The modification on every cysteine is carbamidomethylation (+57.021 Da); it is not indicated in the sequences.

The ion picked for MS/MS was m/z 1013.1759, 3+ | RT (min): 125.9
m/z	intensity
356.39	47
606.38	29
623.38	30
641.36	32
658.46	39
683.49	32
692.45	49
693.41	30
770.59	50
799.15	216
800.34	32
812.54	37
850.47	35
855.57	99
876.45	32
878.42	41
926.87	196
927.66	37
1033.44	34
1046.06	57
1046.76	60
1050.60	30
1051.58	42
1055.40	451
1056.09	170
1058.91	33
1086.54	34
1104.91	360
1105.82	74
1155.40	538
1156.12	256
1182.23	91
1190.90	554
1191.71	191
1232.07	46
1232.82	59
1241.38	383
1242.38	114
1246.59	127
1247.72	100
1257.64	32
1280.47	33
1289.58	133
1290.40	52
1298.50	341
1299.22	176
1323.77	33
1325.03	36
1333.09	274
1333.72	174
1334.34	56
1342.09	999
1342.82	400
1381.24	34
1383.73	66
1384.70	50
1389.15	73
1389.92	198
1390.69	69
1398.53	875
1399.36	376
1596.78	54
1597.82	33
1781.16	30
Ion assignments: 606.38: y5 | 850.47: y7 +ML | 1050.60: y9 +AE | 1246.59: y11 +PV | 1383.73: y12 +H | 692.45: y12++ | 1596.78: y15 +GGV | 799.15: y15++ | 855.57: y16++ +L | 1055.40: y20++ | 1104.91: y21++ +V | 1155.40: y22++ +T | 1190.90: y23++ +A | 1241.38: y24++ +T | 1298.50: y25++ +N | 1342.09: y26++ +S | 1398.53: y27++ +L | 356.39: b3 +NQL | 658.46: b6 +SNT | 1257.64: b12 | 1033.44: y9-NH3 | 1046.06: y20-H2O++ | 641.36: b6-NH3 | 926.87: y18++ or y27-H2O+++ | 1289.58: y25-H2O++ or y25-NH3++ | 1333.09: y26-H2O++ or y26-NH3++ | 1247.72: y11 M+1 | 1384.70: y12 M+1 | 1597.82: y15 M+1
Call: NQLSNTATVEQAALGGVHPVAEMLNVMDK
Confidence in the match: 99%
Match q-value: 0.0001
Organism: Bdellovibrio bacteriovorus
Neutral mass: 3036.506 Da
Order taken from the database: N1-Q2, E10-A12, G15-V17, P19-V20, A21-E22, M23-L24, N25-K29

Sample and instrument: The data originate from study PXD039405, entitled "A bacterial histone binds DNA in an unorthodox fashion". The sample: organism: Bdellovibrio bacteriovorus; material: cells; extract: sucrose gradient top fraction (soluble cytosolic proteins); method: LTQ Orbitrap Velos, CID, 120 min stepped gradient. The digest was prepared with trypsin. The data were collected using CID fragmentation. Fragment m/z values are accurate only to about 0.5.